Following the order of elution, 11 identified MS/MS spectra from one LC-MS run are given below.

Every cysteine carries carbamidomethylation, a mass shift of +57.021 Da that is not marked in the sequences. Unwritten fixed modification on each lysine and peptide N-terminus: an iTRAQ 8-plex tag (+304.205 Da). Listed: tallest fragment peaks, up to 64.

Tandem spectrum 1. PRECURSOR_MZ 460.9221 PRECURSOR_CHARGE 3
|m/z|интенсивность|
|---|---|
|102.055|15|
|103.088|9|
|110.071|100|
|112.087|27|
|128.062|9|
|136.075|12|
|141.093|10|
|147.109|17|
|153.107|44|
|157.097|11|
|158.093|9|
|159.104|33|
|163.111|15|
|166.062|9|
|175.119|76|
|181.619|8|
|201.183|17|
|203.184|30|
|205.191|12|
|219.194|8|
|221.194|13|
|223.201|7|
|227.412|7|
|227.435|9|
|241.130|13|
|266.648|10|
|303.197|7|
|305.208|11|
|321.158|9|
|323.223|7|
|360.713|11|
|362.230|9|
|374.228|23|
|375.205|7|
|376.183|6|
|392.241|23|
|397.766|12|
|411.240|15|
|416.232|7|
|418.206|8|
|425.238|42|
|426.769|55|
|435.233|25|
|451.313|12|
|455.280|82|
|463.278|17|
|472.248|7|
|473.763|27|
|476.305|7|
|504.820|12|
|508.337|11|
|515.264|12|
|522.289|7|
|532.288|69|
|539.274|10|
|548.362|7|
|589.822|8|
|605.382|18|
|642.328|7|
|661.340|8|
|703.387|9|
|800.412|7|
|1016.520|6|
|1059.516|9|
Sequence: SATREPPYR [very high, 99%]
Formula: C53[13C]7H97N18[15N]O18
Matched intensity: 36%
Protein's organism: Capra hircus
What each peak is: 102.055 immonium E | 112.087 immonium R-NH3 | 136.075 immonium Y | 158.093 y1-NH3 | 175.119 y1 | 266.648 y4++ | 321.158 y2-NH3 | 360.713 b4++ | 392.241 b1 | 416.232 b5-H2O++ | 418.206 y3-NH3 | 425.238 b5++ | 435.233 y3 | 463.278 b2 | 473.763 b6++ | 515.264 y4-NH3 | 522.289 b7++ | 532.288 y4 | 800.412 y6-NH3

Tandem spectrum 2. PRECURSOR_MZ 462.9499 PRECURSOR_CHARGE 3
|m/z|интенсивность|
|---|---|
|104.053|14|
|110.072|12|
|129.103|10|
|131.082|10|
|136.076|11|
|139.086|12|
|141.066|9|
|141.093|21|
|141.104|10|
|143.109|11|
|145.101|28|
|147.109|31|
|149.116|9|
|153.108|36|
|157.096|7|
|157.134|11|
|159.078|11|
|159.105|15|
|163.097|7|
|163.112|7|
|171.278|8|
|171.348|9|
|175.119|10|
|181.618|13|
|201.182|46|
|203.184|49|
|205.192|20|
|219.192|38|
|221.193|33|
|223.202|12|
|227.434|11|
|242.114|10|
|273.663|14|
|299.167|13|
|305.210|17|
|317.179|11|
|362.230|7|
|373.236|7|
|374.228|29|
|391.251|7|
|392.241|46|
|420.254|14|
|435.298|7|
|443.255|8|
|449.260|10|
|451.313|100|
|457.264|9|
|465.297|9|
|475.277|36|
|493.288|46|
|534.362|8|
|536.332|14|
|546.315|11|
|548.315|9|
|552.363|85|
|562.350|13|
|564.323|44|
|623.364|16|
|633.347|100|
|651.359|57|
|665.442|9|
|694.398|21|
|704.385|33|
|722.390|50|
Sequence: STASALTK [very high, 99%]
Formula: C46[13C]14H107N15[15N]2O19
Matched intensity: 50%
Protein's organism: Capra hircus
What each peak is: 305.210 cleaved tag | 392.241 b1 | 451.313 y1 | 465.297 a2 | 475.277 b2-H2O | 493.288 b2 | 536.332 a3 | 546.315 b3-H2O | 552.363 y2 | 564.323 b3 | 623.364 a4 | 633.347 b4-H2O | 651.359 b4 | 665.442 y3 | 694.398 a5 | 704.385 b5-H2O | 722.390 b5

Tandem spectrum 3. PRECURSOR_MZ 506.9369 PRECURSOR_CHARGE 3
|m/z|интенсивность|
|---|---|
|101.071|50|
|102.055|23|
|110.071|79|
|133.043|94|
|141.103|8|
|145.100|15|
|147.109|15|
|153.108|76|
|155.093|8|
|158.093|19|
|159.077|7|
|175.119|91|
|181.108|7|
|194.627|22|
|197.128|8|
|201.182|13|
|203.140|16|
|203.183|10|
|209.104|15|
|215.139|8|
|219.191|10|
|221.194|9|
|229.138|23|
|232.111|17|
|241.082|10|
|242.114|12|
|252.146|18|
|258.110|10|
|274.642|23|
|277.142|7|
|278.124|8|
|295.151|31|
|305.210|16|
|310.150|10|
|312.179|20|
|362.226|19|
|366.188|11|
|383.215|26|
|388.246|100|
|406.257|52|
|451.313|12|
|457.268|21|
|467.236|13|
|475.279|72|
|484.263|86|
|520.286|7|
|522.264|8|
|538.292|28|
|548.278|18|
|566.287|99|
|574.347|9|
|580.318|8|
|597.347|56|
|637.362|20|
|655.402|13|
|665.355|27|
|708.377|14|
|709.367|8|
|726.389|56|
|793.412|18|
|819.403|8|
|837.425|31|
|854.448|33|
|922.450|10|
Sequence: TCVQEITAHR [very high, 99%]
Formula: C56[13C]7H107N20[15N]O20S
Matched intensity: 64%
What each peak is: 101.071 immonium Q | 102.055 immonium E | 110.071 immonium H | 133.043 immonium C(cam) | 158.093 y1-NH3 | 175.119 y1 | 181.108 AH-CO internal | 197.128 IT-H2O internal | 209.104 AH internal | 215.139 IT internal | 258.110 QE internal | 295.151 y2-NH3 | 310.150 TAH internal | 312.179 y2 | 366.188 y3-NH3 | 383.215 y3 | 406.257 b1 | 467.236 y4-NH3 | 484.263 y4 | 538.292 a2 | 548.278 b2-H2O | 566.287 b2 | 580.318 y5-NH3 | 597.347 y5 | 637.362 a3 | 665.355 b3 | 708.377 y6-H2O | 709.367 y6-NH3 | 726.389 y6 | 793.412 b4 | 837.425 y7-NH3 | 854.448 y7 | 922.450 b5

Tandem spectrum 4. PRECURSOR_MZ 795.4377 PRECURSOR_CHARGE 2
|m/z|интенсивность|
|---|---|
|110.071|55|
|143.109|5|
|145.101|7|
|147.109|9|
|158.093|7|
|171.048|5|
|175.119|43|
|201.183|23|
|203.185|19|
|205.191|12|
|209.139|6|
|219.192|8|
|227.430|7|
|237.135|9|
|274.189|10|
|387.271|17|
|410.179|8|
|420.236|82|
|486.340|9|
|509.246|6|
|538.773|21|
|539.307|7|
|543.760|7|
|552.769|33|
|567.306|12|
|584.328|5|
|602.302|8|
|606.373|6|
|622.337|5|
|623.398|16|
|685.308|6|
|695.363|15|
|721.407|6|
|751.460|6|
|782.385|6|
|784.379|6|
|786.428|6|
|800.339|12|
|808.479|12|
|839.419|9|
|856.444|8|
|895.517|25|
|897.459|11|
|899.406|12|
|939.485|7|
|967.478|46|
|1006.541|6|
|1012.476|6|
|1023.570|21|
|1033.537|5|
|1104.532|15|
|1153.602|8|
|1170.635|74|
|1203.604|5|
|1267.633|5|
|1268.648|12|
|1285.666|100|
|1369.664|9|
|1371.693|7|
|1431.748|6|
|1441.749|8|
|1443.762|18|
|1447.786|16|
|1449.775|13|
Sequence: DFQSGQHVIVR [very high, 99%]
Formula: C63[13C]7H112N21[15N]O20
Matched intensity: 60%
What each peak is: 110.071 immonium H | 158.093 y1-NH3 | 175.119 y1 | 209.139 HV-CO internal | 237.135 HV internal | 274.189 y2 | 387.271 y3 | 410.179 SGQH internal | 420.236 b1 | 486.340 y4 | 539.307 a2 | 543.760 b7-H2O++ | 552.769 b7++ | 567.306 b2 | 602.302 b8++ | 606.373 y5-NH3 | 623.398 y5 | 695.363 b3 | 751.460 y6 | 782.385 b4 | 786.428 parent-H2O++ | 808.479 y7 | 839.419 b5 | 895.517 y8 | 939.485 a6 | 967.478 b6 | 1006.541 y9-NH3 | 1023.570 y9 | 1104.532 b7 | 1153.602 y10-NH3 | 1170.635 y10 | 1203.604 b8

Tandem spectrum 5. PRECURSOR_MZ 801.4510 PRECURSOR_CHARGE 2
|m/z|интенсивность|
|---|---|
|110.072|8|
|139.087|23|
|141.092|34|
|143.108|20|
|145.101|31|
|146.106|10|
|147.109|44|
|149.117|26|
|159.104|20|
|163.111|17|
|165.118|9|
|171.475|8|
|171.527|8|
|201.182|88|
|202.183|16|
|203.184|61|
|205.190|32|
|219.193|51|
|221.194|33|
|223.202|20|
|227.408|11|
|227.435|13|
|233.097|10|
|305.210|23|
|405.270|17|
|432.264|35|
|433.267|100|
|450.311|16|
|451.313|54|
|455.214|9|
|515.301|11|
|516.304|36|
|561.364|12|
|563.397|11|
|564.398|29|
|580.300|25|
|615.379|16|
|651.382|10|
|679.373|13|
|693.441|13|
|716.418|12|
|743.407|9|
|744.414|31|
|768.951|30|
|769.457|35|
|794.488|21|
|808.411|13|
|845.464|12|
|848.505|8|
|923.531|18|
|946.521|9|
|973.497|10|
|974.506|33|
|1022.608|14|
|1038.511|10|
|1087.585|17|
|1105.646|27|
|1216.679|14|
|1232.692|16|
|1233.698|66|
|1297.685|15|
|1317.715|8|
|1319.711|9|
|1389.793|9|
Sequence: QM[+15.9949]VETELK [very high, 99%]
Formula: C55[13C]14H120N16[15N]2O22S
Matched intensity: 33%
What each peak is: 305.210 cleaved tag | 405.270 a1 | 433.267 b1 | 451.313 y1 | 516.304 b2-CH4SO | 564.398 y2 | 580.300 b2 | 651.382 a3 | 679.373 b3 | 693.441 y3 | 744.414 b4-CH4SO | 794.488 y4 | 808.411 b4 | 845.464 b5-CH4SO | 923.531 y5 | 974.506 b6-CH4SO | 1022.608 y6 | 1038.511 b6 | 1087.585 b7-CH4SO

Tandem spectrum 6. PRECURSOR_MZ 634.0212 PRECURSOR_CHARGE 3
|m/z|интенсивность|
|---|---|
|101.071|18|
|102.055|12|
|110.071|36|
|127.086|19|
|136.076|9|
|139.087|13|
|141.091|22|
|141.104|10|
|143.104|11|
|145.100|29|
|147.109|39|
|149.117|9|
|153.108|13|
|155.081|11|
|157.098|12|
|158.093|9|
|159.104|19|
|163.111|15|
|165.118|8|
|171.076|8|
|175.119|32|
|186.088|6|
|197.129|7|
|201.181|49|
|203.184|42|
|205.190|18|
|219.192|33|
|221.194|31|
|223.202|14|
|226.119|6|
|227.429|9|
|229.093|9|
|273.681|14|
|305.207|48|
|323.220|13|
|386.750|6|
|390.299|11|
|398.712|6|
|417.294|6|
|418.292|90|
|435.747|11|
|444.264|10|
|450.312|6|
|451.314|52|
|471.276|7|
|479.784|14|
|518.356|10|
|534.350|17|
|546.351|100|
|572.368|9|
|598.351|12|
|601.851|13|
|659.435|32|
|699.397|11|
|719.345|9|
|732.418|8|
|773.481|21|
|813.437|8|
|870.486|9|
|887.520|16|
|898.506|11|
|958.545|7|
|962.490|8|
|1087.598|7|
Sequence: IQINNAENTM[+15.9949]K [high, 90%]
Formula: C66[13C]14H138N22[15N]2O26S
Matched intensity: 37%
Protein's organism: Capra hircus
What each peak is: 101.071 immonium Q | 102.055 immonium E | 390.299 a1 | 398.712 y4-NH3++ | 418.292 b1 | 451.314 y1 | 518.356 a2 | 534.350 y2-CH4SO | 546.351 b2 | 598.351 y2 | 659.435 b3 | 699.397 y3 | 773.481 b4 | 813.437 y4 | 870.486 b5-NH3 | 887.520 b5 | 1087.598 b7

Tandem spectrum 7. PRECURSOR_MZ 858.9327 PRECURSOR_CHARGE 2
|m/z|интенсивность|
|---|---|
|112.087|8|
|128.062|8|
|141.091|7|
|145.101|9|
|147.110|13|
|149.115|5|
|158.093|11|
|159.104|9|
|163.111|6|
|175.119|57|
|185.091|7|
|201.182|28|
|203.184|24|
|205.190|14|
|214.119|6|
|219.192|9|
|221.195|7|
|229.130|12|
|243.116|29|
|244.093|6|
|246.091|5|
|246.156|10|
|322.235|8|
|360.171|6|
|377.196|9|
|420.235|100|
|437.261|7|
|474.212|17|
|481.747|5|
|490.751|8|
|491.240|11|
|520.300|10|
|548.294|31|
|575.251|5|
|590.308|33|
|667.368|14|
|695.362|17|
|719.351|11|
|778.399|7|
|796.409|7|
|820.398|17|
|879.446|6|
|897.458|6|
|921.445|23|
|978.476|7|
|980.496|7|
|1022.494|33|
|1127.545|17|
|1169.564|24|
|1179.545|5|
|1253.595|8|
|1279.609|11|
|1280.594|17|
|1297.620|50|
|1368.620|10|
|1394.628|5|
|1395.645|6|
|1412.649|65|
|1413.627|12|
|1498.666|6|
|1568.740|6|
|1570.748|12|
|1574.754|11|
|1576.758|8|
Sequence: DQFTTTEVNMAR [very high, 99%]
Formula: C65[13C]7H117N20[15N]O25S
Matched intensity: 61%
Protein's organism: Capra hircus
What each peak is: 112.087 immonium R-NH3 | 158.093 y1-NH3 | 175.119 y1 | 214.119 VN internal | 229.130 y2-NH3 | 246.091 NM internal | 246.156 y2 | 360.171 y3-NH3 | 377.196 y3 | 420.235 b1 | 474.212 y4-NH3 | 491.240 y4 | 520.300 a2 | 548.294 b2 | 590.308 y5 | 667.368 a3 | 695.362 b3 | 719.351 y6 | 778.399 b4-H2O | 796.409 b4 | 820.398 y7 | 879.446 b5-H2O | 897.458 b5 | 921.445 y8 | 980.496 b6-H2O | 1022.494 y9 | 1127.545 b7 | 1169.564 y10 | 1279.609 y11-H2O | 1280.594 y11-NH3 | 1297.620 y11

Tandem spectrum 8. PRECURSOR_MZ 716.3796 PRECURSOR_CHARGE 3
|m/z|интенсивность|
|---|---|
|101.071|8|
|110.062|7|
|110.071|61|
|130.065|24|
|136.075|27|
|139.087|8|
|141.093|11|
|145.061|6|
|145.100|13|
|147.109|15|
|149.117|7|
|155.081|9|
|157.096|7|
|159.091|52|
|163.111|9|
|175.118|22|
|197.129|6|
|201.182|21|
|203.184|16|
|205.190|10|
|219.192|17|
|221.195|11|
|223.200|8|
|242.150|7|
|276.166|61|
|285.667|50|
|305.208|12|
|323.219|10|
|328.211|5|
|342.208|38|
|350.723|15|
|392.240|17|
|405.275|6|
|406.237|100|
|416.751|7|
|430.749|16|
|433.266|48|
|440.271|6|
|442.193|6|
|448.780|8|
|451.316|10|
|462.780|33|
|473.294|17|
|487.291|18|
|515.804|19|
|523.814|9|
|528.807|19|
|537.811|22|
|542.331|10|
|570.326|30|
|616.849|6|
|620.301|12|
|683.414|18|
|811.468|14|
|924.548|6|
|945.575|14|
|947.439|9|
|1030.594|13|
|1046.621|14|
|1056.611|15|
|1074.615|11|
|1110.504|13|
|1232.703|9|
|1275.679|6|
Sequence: QHLQLLYTEPGATDTR [very high, 99%]
Formula: C87[13C]7H151N26[15N]O30
Matched intensity: 53%
What each peak is: 101.071 immonium Q | 110.071 immonium H | 136.075 immonium Y | 155.081 PG internal | 175.118 y1 | 242.150 LQ internal | 276.166 y2 | 285.667 b2++ | 305.208 cleaved tag | 342.208 b3++ | 405.275 a1 | 406.237 b4++ | 433.266 b1 | 442.193 PGATD internal | 462.780 b5++ | 542.331 a2 | 570.326 b2 | 620.301 y6 | 683.414 b3 | 811.468 b4 | 924.548 b5 | 947.439 y9 | 1110.504 y10

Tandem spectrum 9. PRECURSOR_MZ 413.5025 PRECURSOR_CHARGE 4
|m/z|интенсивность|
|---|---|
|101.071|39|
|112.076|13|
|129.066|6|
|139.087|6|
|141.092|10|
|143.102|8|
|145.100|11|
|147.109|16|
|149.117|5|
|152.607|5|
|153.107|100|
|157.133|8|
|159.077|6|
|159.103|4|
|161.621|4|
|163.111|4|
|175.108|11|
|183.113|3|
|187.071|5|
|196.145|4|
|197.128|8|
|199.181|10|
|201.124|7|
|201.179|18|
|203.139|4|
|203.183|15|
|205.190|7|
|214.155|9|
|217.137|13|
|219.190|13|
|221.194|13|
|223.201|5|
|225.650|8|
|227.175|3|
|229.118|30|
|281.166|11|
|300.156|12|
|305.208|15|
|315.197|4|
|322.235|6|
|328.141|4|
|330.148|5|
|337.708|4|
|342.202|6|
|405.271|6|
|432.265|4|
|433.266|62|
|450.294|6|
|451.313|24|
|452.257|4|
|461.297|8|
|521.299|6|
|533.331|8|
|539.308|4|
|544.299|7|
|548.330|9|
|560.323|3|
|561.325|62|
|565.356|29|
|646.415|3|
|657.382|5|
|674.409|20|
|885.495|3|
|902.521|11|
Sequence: QQIIDAINK [very high, 99%]
Formula: C59[13C]14H127N19[15N]2O21
Matched intensity: 39%
What each peak is: 101.071 immonium Q | 305.208 cleaved tag | 405.271 a1 | 433.266 b1 | 451.313 y1 | 533.331 a2 | 544.299 b2-NH3 | 548.330 y2-NH3 | 561.325 b2 | 565.356 y2 | 646.415 a3 | 657.382 b3-NH3 | 674.409 b3 | 885.495 b5-NH3 | 902.521 b5

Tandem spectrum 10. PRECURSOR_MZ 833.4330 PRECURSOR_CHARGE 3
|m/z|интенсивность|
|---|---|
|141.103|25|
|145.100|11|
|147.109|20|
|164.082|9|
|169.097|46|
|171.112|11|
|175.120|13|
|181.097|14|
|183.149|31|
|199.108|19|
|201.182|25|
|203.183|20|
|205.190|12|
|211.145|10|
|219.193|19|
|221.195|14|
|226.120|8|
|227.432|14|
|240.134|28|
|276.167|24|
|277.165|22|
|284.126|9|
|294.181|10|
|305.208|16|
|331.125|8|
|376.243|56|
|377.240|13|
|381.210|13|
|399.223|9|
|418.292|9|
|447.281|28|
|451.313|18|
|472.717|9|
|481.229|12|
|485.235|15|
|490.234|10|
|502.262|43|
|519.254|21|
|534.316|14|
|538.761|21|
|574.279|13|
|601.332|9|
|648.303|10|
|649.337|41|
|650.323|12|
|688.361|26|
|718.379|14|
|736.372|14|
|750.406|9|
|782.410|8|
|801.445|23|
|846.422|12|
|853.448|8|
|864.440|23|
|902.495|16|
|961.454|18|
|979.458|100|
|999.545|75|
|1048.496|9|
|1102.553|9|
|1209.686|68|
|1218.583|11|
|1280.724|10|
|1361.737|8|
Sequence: AASDSQDPAAAPLPTLSVPETR [very high, 99%]
Formula: C100[13C]7H176N29[15N]O38
Matched intensity: 68%
What each peak is: 141.103 PA-CO internal | 169.097 PA internal | 171.112 PT-CO internal | 175.120 y1 | 181.097 PT-H2O internal | 183.149 PL-CO internal | 199.108 PT internal | 211.145 PL internal | 240.134 PAA internal | 276.167 y2 | 284.126 DPA internal | 331.125 DSQ internal | 376.243 b1 | 399.223 PTLS internal | 447.281 b2 | 485.235 y4-NH3 | 502.262 y4 | 534.316 b3 | 601.332 y5 | 649.337 b4 | 688.361 y6 | 718.379 b5-H2O | 736.372 b5 | 801.445 y7 | 846.422 b6-H2O | 864.440 b6 | 902.495 y8 | 961.454 b7-H2O | 979.458 b7 | 999.545 y9 | 1209.686 y11 | 1218.583 b10 | 1280.724 y12

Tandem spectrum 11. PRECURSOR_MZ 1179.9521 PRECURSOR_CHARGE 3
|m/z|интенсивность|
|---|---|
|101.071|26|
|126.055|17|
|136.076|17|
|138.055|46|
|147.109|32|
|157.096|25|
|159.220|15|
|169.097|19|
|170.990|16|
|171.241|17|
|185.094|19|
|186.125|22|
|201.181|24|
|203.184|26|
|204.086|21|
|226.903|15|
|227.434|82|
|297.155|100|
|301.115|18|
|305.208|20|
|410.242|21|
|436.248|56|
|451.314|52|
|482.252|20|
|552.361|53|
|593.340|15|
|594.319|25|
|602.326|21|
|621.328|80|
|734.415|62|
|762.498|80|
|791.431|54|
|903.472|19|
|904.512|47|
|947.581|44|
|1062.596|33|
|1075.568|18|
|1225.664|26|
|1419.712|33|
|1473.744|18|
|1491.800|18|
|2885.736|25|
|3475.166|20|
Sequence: MGQLGLGNQTDAVPSPAQIMYNGQPITK [high, 90%]
Formula: C140[13C]14H253N41[15N]2O47S2
Matched intensity: 57%
What each peak is: 101.071 immonium Q | 136.076 immonium Y | 169.097 PA internal | 297.155 PAQ internal | 305.208 cleaved tag | 436.248 b1 | 451.314 y1 | 552.361 y2 | 593.340 a3 | 594.319 PSPAQI internal | 621.328 b3 | 734.415 b4 | 762.498 y4 | 791.431 b5 | 904.512 b6 | 947.581 y6 | 1075.568 b8 | 1419.712 b11

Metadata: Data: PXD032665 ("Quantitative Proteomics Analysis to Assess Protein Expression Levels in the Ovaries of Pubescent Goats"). Taxon: Capra hircus. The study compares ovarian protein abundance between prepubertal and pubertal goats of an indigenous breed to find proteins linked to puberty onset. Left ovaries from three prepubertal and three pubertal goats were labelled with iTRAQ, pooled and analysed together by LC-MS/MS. Sample conditions: strain: Anhui white goat; material: ovary; itraq mix: prepubertal and pubertal ovaries. Digestion: trypsin. Instrument | Q Exactive HF.